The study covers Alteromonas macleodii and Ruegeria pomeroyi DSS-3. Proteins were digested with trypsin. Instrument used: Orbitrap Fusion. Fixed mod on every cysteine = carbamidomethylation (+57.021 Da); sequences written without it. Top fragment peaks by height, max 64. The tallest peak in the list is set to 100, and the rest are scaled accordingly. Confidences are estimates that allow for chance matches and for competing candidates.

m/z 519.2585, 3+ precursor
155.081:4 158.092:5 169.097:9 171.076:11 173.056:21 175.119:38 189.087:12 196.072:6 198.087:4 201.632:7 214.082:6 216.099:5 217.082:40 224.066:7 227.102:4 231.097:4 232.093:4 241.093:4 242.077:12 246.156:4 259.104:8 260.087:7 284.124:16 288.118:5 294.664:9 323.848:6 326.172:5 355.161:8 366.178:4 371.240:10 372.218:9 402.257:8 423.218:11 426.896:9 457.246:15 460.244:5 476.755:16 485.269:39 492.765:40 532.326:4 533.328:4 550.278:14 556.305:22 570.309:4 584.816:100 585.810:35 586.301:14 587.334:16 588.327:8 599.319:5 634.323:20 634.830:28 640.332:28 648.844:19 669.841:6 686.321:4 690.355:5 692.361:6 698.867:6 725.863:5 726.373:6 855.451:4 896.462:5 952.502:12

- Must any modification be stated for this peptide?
  No, there is none to report.

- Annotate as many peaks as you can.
  158.092 y1-NH3+
169.097 internal-AP
173.056 b2+
175.119 y1+
198.087 internal-SQ-H2O
216.099 internal-SQ
227.102 internal-PE
232.093 a3+
242.077 b3-H2O+
246.156 y2+
260.087 b3+
372.218 y6++
476.755 y8-NH3++
485.269 y8++
556.305 y10++
570.309 y5-NH3+
584.816 y11++
587.334 y5+
640.332 y12-NH3++
648.844 y12++
692.361 y13++
855.451 y7-NH3+
952.502 y8-NH3+

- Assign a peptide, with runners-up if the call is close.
  DGSQGAAPERPMLAR (99%)

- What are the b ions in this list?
  b2 and b3.

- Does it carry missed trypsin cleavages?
  None.

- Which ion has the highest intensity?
  The signal at m/z 584.816 is annotated y11++: the last 11 residues (GAAPERPMLAR), charge 2+.